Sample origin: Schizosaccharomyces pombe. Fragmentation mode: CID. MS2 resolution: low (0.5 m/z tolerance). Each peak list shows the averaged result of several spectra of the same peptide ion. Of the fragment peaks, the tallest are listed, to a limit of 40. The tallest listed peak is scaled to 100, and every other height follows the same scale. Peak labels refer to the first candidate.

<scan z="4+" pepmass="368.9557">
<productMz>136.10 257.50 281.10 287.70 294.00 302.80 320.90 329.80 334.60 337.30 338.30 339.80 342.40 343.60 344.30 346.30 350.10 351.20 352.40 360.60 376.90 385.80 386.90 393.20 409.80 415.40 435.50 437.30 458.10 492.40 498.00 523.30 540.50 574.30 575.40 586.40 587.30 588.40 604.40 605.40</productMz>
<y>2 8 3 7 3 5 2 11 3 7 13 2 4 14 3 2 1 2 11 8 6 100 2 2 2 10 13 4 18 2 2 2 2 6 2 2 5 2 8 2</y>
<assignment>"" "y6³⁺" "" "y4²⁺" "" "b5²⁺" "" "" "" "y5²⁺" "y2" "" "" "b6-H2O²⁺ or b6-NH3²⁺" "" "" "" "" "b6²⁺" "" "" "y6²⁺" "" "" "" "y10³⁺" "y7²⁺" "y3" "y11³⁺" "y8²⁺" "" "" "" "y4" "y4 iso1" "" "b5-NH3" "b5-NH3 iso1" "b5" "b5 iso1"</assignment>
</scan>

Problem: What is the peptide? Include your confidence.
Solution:
* TKYPNVPVHVYR: 0.99

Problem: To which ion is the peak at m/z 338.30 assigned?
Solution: The identity of the m/z 338.30 peak is y2: the last 2 residues (YR), charge 1+.

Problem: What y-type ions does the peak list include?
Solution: y2, y3, y4, y5, y6, y7, y8, y10 and y11.